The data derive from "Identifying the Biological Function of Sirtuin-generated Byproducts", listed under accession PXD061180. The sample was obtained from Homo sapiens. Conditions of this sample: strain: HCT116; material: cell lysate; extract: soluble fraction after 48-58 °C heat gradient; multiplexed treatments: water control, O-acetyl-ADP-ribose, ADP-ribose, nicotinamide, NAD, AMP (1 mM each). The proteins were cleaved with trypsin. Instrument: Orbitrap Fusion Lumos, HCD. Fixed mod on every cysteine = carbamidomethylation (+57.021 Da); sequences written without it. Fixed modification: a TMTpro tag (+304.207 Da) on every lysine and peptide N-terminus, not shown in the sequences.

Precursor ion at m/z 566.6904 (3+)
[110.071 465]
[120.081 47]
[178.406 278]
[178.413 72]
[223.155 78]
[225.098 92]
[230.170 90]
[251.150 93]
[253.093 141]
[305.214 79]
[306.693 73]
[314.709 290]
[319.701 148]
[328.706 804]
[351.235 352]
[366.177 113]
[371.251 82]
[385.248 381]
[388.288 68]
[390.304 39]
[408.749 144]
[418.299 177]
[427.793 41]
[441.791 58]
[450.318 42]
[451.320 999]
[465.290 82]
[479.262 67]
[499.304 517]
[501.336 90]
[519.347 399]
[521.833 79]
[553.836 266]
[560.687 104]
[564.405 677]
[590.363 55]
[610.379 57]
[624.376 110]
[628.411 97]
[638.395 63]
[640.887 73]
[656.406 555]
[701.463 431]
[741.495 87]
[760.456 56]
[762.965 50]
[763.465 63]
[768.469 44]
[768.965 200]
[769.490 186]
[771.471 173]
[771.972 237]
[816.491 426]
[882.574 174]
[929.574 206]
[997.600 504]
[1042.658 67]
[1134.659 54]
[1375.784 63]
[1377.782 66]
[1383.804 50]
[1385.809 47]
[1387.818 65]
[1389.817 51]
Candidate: LTHLIDHLK (0.99)
Formula: C66[13C]14H134N16[15N]4O19
Calculated mass: 1697.0485 Da
Share of listed intensity explained: 78%
Protein: Pericentriolar material 1 protein (PCM1, Q15154)
Measured neutral mass: 1697.049 Da
Ions assigned: 451.320 [y1], 564.405 [y2], 701.463 [y3], 351.235 [y3++], 816.491 [y4], 408.749 [y4++], 929.574 [y5], 465.290 [y5++], 1042.658 [y6], 521.833 [y6++], 590.363 [y7++], 640.887 [y8++], 418.299 [b1], 519.347 [b2], 656.406 [b3], 328.706 [b3++], 769.490 [b4], 385.248 [b4++], 882.574 [b5], 441.791 [b5++], 997.600 [b6], 499.304 [b6++], 1134.659 [b7], 624.376 [b8++], 501.336 [b2-H2O], 638.395 [b3-H2O], 319.701 [b3-H2O++], 390.304 [a1], 628.411 [a3], 741.495 [a4], 560.687 [p-H2O+++], 223.155 [int HL-CO], 225.098 [int DH-CO], 251.150 [int HL], 253.093 [int DH], 366.177 [int IDH], 479.262 [int HLID], 110.071 [imm H], 305.214 [tag ion]